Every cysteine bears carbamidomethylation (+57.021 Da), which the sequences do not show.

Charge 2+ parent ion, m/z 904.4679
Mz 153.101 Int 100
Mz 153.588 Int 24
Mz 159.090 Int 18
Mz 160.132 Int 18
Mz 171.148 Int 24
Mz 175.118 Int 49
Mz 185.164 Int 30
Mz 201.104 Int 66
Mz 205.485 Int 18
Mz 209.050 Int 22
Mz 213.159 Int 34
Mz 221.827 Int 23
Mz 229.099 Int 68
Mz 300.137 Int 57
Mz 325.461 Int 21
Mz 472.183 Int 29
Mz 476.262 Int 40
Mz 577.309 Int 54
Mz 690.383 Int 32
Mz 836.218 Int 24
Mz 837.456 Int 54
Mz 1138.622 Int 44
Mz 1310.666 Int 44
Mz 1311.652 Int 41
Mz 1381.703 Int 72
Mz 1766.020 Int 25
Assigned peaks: 175.12 [y_1 +R], 476.26 [y_4 +PGF], 577.31 [y_5 +T], 690.38 [y_6 +I], 837.46 [y_7 +F], 1138.62 [y_10 +STL], 1310.67 [y_12 +GD], 1381.70 [y_13 +A], 171.15 [a_2], 201.10 [internal PM-CO], 229.10 [internal PM], 300.14 [internal PMA], 472.18 [internal PMAGD]
Candidate sequences:
- VVPMAGDSTLFITPGFR (confidence 0.99)
Formula: C83H130N20O23S; Calculated mass: 1806.9338 Da; Bond coverage: 8 of 16; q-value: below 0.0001; Organism: Nitrospira moscoviensis; Order not shown by the fragments: V1-M4, G6-D7, S8-L10, P14-F16

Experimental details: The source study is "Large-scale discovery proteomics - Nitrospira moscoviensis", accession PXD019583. The sample was sourced from Nitrospira moscoviensis. Recorded for this sample: run type: fraction series; strain: M-1; genome: NZ_CP011801.1; material: cells; medium: NOB mineral salts medium with nitrite; setting: membrane bioreactor, steady state; extract: soluble protein fraction, high pH reversed-phase fractionated; fraction: high pH fraction 8. For digestion, trypsin was used. MS instrument: Q Exactive.